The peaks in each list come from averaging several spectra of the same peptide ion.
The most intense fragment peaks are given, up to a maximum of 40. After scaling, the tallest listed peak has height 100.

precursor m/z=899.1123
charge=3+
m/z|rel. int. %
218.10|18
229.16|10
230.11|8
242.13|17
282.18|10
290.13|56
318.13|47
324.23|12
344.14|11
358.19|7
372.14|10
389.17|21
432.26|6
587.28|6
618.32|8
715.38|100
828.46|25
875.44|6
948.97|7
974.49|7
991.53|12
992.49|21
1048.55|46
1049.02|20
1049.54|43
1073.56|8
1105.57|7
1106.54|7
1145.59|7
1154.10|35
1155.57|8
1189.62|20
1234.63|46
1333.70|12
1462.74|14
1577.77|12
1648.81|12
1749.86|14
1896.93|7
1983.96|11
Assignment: WMAPILSFTADEVWGYLPGEREK
Posterior probability: 99%
Alternative assignments: nothing close
Modifications: none | Chemical formula: C126H183N29O35S | Theoretical neutral mass: 2694.3152 Da | Intensity explained: 88% | Bonds covered: 18 of 22
Peak annotations: 432.26 y3 | 618.32 y5 | 715.38 y6 | 358.19 y6(2+) | 828.46 y7 | 991.53 y8 | 1048.55 y9 | 1234.63 y10 | 1333.70 y11 | 1462.74 y12 | 1577.77 y13 | 1648.81 y14 | 1749.86 y15 | 875.44 y15(2+) | 1896.93 y16 | 948.97 y16(2+) | 1983.96 y17 | 992.49 y17(2+) | 1049.02 y18(2+) | 1105.57 y19(2+) | 1154.10 y20(2+) | 1189.62 y21(2+) | 318.13 b2 | 389.17 b3 | 974.49 y8-NH3 | 1145.59 y20-NH3(2+) | 290.13 a2 | 282.18 internal API | 324.23 internal PIL | 344.14 internal DEV | 1049.54 y18(2+) iso1

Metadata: organism=Escherichia coli. The spectra were recorded with HCD fragmentation.